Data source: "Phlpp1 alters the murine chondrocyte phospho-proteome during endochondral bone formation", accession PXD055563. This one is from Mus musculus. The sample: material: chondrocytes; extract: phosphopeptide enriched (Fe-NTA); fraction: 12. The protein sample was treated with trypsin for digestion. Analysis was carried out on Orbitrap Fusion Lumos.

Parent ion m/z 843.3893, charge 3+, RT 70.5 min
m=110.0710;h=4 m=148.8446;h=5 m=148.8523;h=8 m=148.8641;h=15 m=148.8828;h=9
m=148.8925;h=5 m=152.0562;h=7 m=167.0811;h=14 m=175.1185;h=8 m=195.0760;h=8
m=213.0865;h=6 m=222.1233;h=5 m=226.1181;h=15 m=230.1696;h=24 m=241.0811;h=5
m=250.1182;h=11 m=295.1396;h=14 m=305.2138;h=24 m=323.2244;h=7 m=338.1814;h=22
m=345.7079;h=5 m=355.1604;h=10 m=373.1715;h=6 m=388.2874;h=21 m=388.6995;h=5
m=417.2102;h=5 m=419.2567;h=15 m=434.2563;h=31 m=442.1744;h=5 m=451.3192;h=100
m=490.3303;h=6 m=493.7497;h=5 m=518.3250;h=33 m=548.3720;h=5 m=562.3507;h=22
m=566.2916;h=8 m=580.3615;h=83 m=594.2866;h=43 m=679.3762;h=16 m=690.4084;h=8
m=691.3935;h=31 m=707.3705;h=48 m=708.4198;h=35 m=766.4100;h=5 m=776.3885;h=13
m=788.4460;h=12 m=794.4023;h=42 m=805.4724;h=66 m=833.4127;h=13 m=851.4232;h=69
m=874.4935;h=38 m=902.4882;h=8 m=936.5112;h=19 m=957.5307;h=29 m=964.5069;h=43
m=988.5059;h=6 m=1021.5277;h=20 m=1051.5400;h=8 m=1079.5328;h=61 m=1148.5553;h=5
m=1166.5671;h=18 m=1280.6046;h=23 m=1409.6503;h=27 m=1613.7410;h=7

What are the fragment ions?
451.32 = y1 | 580.36 = y2 | 708.42 = y3 | 805.47 = y4 | 434.26 = b1 | 594.29 = b2 | 707.37 = b3 | 794.40 = b4 | 851.42 = b5 | 964.51 = b6 | 1079.53 = b7 | 1166.57 = b8 | 1280.60 = b9 | 1409.65 = b10 | 562.35 = y2-H2O | 690.41 = y3-H2O | 691.39 = y3-NH3 | 345.71 = y3-H2O^2 | 788.45 = y4-NH3 | 874.49 = y5-H3PO4 | 1021.53 = y6-H3PO4 | 1613.74 = y11-CH4SO | 776.39 = b4-H2O | 833.41 = b5-H2O | 1148.56 = b8-H2O | 566.29 = a2 | 679.38 = a3 | 766.41 = a4 | 936.51 = a6 | 1051.54 = a7 | 226.12 = internal-PQ | 355.16 = internal-PQE | 373.17 = internal-SGLD | 305.21 = tag ion

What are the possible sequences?
[TMTpro]-EC[Carbamidomethyl]LSGLDSNEM[Oxidation]S[Phospho]PQEK[TMTpro] (99%)

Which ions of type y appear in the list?
y1, y2, y3 and y4.

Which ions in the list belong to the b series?
b1, b2, b3, b4, b5, b6, b7, b8, b9 and b10.

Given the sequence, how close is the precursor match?
A theoretical m/z of 843.3896 puts the error at -0.3 ppm.